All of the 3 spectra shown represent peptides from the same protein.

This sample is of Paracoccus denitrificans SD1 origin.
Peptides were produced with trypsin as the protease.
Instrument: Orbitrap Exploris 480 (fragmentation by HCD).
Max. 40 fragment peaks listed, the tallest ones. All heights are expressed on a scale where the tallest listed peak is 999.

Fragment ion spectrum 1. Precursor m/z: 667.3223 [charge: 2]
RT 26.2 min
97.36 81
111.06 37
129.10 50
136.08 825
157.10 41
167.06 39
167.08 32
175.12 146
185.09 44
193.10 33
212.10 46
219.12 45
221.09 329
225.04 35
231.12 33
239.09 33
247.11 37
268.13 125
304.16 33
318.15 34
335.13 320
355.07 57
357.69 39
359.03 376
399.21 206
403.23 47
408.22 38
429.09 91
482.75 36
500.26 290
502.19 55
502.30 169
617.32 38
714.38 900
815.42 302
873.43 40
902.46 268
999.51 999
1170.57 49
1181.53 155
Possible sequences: {"YGNPSTPDVVER": 0.99}
Peak labels: y9 at 999.51, y6 at 714.38, imm(Y) at 136.08, b2 at 221.09, b3 at 335.13, y7 at 815.42, y9 2+ at 500.26, y8 at 902.46, y7-H2O 2+ at 399.21, y4 at 502.30, y1 at 175.12, b5-NH3 at 502.19, y11 at 1170.57, y3 at 403.23, int(NP) at 212.10, int(PS) at 185.09, int(PS-CO) at 157.10, y6 2+ at 357.69, y5 at 617.32, y7 2+ at 408.22, y2 at 304.16, a2 at 193.10, int(PS-H2O) at 167.08

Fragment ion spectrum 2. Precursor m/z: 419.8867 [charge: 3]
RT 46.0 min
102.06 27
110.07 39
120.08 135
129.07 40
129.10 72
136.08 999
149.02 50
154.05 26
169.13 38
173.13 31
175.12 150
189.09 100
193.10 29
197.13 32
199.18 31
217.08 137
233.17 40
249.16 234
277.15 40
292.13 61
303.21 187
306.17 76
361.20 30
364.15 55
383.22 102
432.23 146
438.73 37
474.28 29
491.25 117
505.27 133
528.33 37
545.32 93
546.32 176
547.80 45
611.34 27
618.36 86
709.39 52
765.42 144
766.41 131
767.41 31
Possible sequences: {"YLSEFLSDKR": 0.99}
Peak labels: imm(Y) at 136.08, a2 at 249.16, y2 at 303.21, y1 at 175.12, y6 at 765.42, int(SE) at 217.08, imm(F) at 120.08, y4 at 505.27, y8 2+ at 491.25, y6 2+ at 383.22, int(SE-CO) at 189.09, y5 at 618.36, int(SEF) at 364.15, y9 2+ at 547.80, b2 at 277.15, y7-H2O 2+ at 438.73, imm(E) at 102.06

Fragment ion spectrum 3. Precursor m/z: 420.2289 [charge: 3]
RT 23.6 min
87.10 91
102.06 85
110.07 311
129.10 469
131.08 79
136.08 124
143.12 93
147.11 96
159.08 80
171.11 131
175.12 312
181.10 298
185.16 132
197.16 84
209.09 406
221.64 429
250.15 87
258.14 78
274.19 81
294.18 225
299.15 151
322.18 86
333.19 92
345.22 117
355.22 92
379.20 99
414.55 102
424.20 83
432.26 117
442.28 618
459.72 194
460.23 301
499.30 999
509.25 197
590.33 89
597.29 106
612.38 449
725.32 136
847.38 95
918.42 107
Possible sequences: {"KLVASYHGMPR": 0.99}
Peak labels: y1 at 175.12, imm(H) at 110.07, y4 at 460.23, y9 2+ at 509.25, y8 2+ at 459.72, y5 2+ at 299.15, imm(Y) at 136.08, y8 at 918.42, y5 at 597.29, p-NH3 3+ at 414.55, y7 at 847.38, y7 2+ at 424.20, int(VAS) at 258.14
Probable second peptide in the scan: EPLGPAVR/2 at m/z 419.74, with y2 at 274.19, y3 at 345.22, y4 at 442.28, y5 at 499.30, y6 at 612.38

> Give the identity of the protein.
Ferrochelatase (hemH, A1B576).

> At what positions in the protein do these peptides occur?
YLSEFLSDKR (40-49), YGNPSTPDVVER (122-133), KLVASYHGMPR (207-217).

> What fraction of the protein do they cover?
33 of its 343 residues (10%).